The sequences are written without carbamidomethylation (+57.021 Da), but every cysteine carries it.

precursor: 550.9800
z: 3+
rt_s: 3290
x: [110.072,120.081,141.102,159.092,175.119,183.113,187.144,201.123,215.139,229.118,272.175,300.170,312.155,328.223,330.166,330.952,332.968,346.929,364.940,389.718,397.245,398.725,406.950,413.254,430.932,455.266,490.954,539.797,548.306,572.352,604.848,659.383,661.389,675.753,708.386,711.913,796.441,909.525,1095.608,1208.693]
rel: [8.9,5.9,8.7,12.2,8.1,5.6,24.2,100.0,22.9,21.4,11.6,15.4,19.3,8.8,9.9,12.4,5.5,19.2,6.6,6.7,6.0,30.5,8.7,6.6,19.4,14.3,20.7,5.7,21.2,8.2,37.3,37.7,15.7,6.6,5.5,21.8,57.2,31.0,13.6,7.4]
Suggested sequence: N[Deamidated]LTILWLHSNVLAR - 99%
PTMs: deamidation on N1; Elemental formula: C76H123N21O20; Precursor mass error: -4.3 ppm; Intensity explained: 82%; Backbone bonds with an ion: 9 of 13; Source protein: Reticulon-4 receptor (RTN4R, Q9BZR6); Protein positions: 82-95; Measured neutral mass: 1649.918 Da; Order taken from the database: N1-L2, N10-A13
Annotated peaks: 175.119 (y1 +R) | 572.352 (y5) | 659.383 (y6 +S) | 796.441 (y7 +H) | 398.725 (y7²⁺) | 909.525 (y8 +L) | 455.266 (y8²⁺) | 1095.608 (y9 +W) | 548.306 (y9²⁺) | 1208.693 (y10 +L) | 604.848 (y10²⁺) | 661.389 (y11²⁺ +I) | 711.913 (y12²⁺ +T) | 229.118 (b2 +N[Deamidated]L) | 330.166 (b3 +T) | 389.718 (y7-H2O²⁺) | 539.797 (y9-NH3²⁺) | 312.155 (b3-H2O) | 201.123 (a2) | 187.144 (int LT-CO) | 215.139 (int LT) | 272.175 (int LW-CO) | 300.170 (int LW) | 328.223 (int LTI) | 413.254 (int ILW) | 110.072 (H immonium) | 159.092 (W immonium)

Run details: The material is from Homo sapiens. Protease for the digest: trypsin. Fragmentation by HCD.